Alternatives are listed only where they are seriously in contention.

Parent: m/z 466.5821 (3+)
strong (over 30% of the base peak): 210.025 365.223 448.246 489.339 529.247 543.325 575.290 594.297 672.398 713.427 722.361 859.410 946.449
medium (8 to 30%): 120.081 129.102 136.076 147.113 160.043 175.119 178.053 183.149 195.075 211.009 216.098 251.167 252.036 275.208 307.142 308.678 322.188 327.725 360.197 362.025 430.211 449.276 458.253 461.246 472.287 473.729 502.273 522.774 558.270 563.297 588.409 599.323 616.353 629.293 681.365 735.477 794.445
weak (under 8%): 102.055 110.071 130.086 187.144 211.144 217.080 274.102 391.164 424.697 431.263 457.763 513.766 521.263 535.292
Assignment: LPLQSHFNTGAGR 0.99
Calculated monoisotopic mass: 1396.7211 Da; Error: +2.4 ppm; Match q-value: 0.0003; Protein match: Cytosolic endo-beta-N-acetylglucosaminidase TIM barrel domain-containing protein (CHLRE_13g582250v5, A0A2K3D0F9); Species: Chlamydomonas reinhardtii; Observed mass: 1396.724 Da
Assigned peaks: 175.119 (y1), 360.197 (y4), 461.246 (y5), 575.290 (y6), 722.361 (y7), 859.410 (y8), 430.211 (y8++), 946.449 (y9), 473.729 (y9++), 594.297 (y11++), 211.144 (b2), 558.270 (y6-NH3), 529.247 (y10-NH3++), 183.149 (a2), 110.071 (H immonium), 120.081 (F immonium)

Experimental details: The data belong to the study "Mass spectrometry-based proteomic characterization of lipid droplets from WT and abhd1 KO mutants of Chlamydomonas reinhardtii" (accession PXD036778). Species: Chlamydomonas reinhardtii. Lipid droplets were isolated from nitrogen-starved Chlamydomonas reinhardtii wild type and two abhd1 insertional knockout mutants. Label-free proteomics compares the LD protein composition between the mutants and wild type, with three replicates each. Conditions of this sample: material: isolated lipid droplets; treatment: nitrogen starvation; genotype: abhd1-2 knockout. Proteins were digested with trypsin. Run on Q Exactive HF.